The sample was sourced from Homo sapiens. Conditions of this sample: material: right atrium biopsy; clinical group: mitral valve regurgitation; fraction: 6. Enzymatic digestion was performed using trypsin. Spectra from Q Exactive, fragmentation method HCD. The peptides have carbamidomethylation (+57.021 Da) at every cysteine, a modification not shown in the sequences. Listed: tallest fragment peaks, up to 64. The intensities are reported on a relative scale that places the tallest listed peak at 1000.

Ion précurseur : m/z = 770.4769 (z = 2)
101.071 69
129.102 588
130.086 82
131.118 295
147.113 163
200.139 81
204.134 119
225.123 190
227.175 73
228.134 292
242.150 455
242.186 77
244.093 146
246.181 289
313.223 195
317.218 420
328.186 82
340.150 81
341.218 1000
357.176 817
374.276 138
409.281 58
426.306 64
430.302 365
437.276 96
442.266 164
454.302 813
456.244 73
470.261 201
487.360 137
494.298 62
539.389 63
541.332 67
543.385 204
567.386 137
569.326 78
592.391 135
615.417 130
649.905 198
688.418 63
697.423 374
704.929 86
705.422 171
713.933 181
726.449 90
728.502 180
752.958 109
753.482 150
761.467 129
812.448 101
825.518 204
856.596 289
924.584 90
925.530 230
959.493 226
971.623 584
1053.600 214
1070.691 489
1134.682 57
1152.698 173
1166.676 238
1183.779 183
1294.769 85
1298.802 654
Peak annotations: y1 +K = 147.11, y2 +V = 246.18, y3 +K = 374.28, y4 +L = 487.36, y5 +Q = 615.42, y6 +L = 728.50, y7 +K = 856.60, y8 +D = 971.62, y9 +V = 1070.69, y10 +L = 1183.78, y10++ = 592.39, y11 +D = 1298.80, y11++ = 649.91, y12++ +Q = 713.93, b2 +LQ = 242.15, b3 +D = 357.18, b4 +L = 470.26, b5 +V = 569.33, b7 +DK = 812.45, b8 +L = 925.53, b9 +Q = 1053.60, b10 +L = 1166.68, b11 +K = 1294.77, b12++ +V = 697.42, y1-H2O = 129.10, y1-NH3 = 130.09, y12-H2O++ = 704.93, y12-NH3++ = 705.42, b2-NH3 = 225.12, b3-NH3 = 340.15, b12-H2O++ = 688.42, a4 = 442.27, a5 = 541.33, p-H2O++ = 761.47, internal-KL = 242.19, internal-QD = 244.09, internal-DLV = 328.19, internal-QDLV = 456.24, Imm-Q = 101.07
Best candidate: LQDLVDKLQLKVK
Chance of being right: 99%
PTMs: none; Elemental formula: C70H126N18O20; Mass error: -0.2 ppm; Explained intensity: 61%; Neutral mass: 1538.939 Da; Order taken from the database: none